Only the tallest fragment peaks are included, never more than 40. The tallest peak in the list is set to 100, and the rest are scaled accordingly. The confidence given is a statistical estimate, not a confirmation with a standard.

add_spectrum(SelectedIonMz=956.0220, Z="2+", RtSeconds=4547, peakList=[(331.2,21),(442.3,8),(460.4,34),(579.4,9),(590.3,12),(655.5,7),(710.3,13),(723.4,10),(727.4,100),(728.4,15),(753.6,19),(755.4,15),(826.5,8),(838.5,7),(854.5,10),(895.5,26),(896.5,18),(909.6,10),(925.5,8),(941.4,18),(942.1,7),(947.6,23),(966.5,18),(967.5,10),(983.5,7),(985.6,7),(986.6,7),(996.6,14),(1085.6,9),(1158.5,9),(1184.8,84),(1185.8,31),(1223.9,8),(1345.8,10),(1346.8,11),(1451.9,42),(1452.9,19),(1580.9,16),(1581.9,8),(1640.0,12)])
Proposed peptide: RDVAVADVVAQVLDEVRG
Confidence in the match: 99%
Mods: none
Matched intensity: 60%
Bonds covered: 8 of 17
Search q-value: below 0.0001
Protein: Proline--tRNA ligase (proS, U1F940)
Taxon: Cutibacterium granulosum
Measured neutral mass: 1910.029 Da
Order not shown by the fragments: R1-D2, V3-D7, Q11-V12, L13-D14, V16-G18
Peak assignments: 331.2 = y3, 460.4 = y4, 710.3 = b7-NH3, 727.4 = b7, 728.4 = b7 isotope, 826.5 = b8, 925.5 = b9, 986.6 = y9, 996.6 = b10, 1085.6 = y10, 1184.8 = y11, 1185.8 = y11 isotope, 1223.9 = b12, 1451.9 = b14, 1580.9 = b15, 1581.9 = b15 isotope, 1640.0 = y16

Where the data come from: The sample material stems from Cutibacterium granulosum DSM 20700. The proteins underwent trypsin digestion. Note that the data were acquired on Orbitrap Fusion Lumos with CID fragmentation. Fragment m/z values are accurate only to about 0.5.